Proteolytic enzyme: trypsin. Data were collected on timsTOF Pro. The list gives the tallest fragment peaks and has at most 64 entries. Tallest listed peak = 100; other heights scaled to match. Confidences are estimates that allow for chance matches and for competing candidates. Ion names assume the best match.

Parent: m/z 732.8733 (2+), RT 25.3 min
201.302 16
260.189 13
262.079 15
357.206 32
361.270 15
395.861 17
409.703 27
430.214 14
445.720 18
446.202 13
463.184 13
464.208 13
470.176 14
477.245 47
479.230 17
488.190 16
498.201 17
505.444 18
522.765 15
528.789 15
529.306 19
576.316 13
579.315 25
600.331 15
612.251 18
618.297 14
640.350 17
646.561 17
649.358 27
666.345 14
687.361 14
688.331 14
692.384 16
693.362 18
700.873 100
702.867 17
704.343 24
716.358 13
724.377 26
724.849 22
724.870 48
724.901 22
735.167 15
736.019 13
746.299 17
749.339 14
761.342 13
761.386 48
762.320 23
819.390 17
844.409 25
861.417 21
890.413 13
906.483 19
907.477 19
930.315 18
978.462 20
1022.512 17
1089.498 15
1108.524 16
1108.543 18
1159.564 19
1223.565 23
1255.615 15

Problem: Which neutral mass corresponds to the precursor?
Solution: 1463.732 Da, calculated as (m/z − 1.00728) × 2.

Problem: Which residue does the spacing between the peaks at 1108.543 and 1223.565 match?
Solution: The distance between the peaks is 115.022, which fits the residue mass of aspartate (D), 115.027.

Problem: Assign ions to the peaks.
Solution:
  357.206 b3
  409.703 b7++
  446.202 y8-NH3++
  477.245 y4
  576.316 y5
  700.873 prec-CH4SO++
  724.377 prec-NH3++
  761.386 y7
  1108.543 y10
  1159.564 y11-CH4SO
  1223.565 y11

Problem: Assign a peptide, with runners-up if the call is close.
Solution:
1. KIDSLM(ox)NAVGC(cam)LK (0.99)

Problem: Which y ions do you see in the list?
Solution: y4, y5, y7, y10 and y11.